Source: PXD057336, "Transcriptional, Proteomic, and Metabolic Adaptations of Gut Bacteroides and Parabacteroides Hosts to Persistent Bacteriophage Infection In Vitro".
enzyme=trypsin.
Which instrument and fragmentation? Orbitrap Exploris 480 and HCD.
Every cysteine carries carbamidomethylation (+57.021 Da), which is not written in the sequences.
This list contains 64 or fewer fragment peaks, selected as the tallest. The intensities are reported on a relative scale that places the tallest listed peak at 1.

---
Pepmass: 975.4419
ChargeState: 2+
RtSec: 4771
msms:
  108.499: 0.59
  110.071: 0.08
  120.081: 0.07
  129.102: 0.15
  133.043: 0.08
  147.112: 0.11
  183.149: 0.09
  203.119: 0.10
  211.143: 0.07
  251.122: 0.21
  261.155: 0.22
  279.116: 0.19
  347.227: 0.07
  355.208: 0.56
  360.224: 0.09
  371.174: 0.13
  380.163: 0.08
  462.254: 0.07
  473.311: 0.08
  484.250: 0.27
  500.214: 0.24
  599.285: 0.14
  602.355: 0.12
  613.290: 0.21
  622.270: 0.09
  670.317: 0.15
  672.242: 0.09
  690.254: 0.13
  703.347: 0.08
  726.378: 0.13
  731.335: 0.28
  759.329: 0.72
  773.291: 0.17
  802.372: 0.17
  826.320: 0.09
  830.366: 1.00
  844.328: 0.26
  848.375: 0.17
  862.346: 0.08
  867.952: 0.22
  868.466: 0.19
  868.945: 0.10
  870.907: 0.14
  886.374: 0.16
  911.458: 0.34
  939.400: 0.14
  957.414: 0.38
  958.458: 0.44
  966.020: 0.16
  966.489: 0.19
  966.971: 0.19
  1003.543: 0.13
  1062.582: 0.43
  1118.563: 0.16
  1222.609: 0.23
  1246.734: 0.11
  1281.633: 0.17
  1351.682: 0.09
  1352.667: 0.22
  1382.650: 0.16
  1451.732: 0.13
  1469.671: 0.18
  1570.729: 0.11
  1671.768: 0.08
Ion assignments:
m/z 147.112: y1 +K
m/z 261.155: y2 +N
m/z 360.224: y3 +V
m/z 473.311: y4 +L
m/z 602.355: y5 +E
m/z 1062.582: y9
m/z 1222.609: y10 +C
m/z 1382.650: y11 +C
m/z 1469.671: y12 +S
m/z 1570.729: y13 +T
m/z 1671.768: y14 +T
m/z 279.116: b2 +FM
m/z 380.163: b3 +T
m/z 129.102: y1-18
m/z 251.122: a2
m/z 120.081: immonium F
m/z 133.043: immonium C(cam)
ID: FMTTSCCPSYIELVNK (0.99)
Molecular formula: C84H132N20O27S3 | Calculated mass: 1948.8733 Da | Error: -2.1 ppm | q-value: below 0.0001 | Measured neutral mass: 1948.869 Da